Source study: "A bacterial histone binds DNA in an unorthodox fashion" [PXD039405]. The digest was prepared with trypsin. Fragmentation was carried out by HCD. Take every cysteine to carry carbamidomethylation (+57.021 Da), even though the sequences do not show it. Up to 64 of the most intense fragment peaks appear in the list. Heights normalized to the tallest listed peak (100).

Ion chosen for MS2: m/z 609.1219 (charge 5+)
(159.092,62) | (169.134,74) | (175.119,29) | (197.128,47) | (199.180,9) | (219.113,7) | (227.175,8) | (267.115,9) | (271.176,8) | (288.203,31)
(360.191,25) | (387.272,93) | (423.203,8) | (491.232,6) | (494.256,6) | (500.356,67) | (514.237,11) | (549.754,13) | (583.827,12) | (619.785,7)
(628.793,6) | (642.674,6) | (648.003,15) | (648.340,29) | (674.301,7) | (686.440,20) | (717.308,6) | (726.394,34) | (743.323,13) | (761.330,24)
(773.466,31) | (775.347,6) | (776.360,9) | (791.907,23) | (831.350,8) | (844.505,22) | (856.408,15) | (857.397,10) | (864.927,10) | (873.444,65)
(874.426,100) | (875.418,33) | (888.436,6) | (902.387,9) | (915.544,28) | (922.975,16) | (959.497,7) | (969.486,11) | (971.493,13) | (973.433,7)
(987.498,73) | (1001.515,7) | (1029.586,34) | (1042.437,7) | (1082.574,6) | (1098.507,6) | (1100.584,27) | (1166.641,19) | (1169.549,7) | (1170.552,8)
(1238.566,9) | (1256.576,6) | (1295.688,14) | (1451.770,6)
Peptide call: VKDDSESLLLPVYMGVEHNAASWLVLR (very high, 99%)
Mods: none | Molecular formula: C137H217N35O41S | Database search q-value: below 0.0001 | Species: Bdellovibrio bacteriovorus | Precursor neutral mass: 3040.573 Da | Order not shown by the fragments: V1-E6, G15-V16
Annotated peaks: 159.09 = imm W, 169.13 = int PV-CO, 175.12 = y1, 197.13 = int PV, 199.18 = int LL-CO, 227.18 = int LL, 271.18 = y2-NH3, 288.20 = y2, 360.19 = int PVY, 387.27 = y3, 491.23 = int PVYM, 494.26 = b9²⁺, 500.36 = y4, 583.83 = y10²⁺, 648.00 = y17³⁺, 648.34 = y11²⁺, 674.30 = b6, 686.44 = y5, 726.39 = y13²⁺, 743.32 = b7-H2O, 761.33 = b7, 773.47 = y6, 791.91 = y14²⁺, 844.51 = y7, 856.41 = b8-H2O, 857.40 = b8-NH3, 864.93 = y15-NH3²⁺, 873.44 = y15²⁺, 874.43 = b8, 915.54 = y8, 922.98 = y16²⁺, 969.49 = b9-H2O, 971.49 = y17²⁺, 987.50 = b9, 1029.59 = y9, 1082.57 = b10-H2O, 1100.58 = b10, 1166.64 = y10, 1295.69 = y11, 1451.77 = y13